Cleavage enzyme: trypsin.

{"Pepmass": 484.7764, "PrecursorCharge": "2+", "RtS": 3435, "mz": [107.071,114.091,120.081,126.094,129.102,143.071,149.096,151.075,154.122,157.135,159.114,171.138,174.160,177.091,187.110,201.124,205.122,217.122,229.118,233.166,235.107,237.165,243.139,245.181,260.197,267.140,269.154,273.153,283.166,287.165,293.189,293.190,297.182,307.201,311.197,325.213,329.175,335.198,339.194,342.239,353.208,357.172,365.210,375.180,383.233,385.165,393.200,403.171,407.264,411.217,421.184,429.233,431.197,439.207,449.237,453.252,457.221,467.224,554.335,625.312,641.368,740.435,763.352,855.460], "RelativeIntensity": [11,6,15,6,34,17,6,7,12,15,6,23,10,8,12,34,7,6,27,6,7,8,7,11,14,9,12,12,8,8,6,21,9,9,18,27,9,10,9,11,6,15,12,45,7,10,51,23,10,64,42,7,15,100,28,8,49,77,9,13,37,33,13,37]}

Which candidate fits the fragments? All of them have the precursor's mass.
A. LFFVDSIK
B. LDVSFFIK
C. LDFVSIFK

(B)
How many b and y ions does each candidate match? 2 for A, 7 for B and 5 for C.

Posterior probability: 99%
Ions assigned: y2 = 260.197, y3 = 407.264, y4 = 554.335, y5 = 641.368, y6 = 740.435, y7 = 855.460, b2 = 229.118, y1-18 = 129.102, y4-17(2+) = 269.154, a2 = 201.124, immonium F = 120.081